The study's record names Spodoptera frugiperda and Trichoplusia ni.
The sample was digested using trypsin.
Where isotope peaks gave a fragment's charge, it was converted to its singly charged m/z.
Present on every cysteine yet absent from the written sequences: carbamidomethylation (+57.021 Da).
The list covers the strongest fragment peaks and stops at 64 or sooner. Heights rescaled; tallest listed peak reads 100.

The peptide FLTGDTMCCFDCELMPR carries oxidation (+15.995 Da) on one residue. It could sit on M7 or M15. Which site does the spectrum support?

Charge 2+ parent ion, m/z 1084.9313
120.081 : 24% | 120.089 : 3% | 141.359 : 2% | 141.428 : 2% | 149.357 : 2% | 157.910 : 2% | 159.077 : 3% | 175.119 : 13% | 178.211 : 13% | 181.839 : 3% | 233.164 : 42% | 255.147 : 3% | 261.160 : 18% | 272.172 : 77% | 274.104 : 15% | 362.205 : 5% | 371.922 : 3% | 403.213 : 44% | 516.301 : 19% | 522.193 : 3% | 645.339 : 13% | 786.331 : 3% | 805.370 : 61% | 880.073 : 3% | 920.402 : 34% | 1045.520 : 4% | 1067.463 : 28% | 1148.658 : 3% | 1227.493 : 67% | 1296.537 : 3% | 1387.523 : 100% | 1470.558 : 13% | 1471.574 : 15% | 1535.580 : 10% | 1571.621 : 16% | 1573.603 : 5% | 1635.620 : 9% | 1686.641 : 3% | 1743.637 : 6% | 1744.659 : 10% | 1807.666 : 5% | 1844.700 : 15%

The modification is placed on M7, which gives FLTGDTM(ox)CCFDCELMPR. Ion(s) y6 at 805.370, y9 at 1227.493 and y10 at 1387.523: match for M7, no match for M15.

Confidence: 0.99
Peaks accounted for:
- y10, 1387.523
- y2, 272.172
- y9, 1227.493
- y6, 805.370
- y3, 403.213
- a2, 233.164
- y7, 920.402
- y8, 1067.463
- imm(F), 120.081
- y4, 516.301
- b2, 261.160
- y12-CH4SO, 1571.621
- y11-CH4SO iso1, 1471.574
- y15-CH4SO, 1844.700
- int TGD, 274.104
- y11-CH4SO, 1470.558
- y1, 175.119
- y5, 645.339
- y12, 1635.620
- b3, 362.205
- y14, 1807.666
- int TG, 159.077
- y13-CH4SO, 1686.641
- y2-NH3, 255.147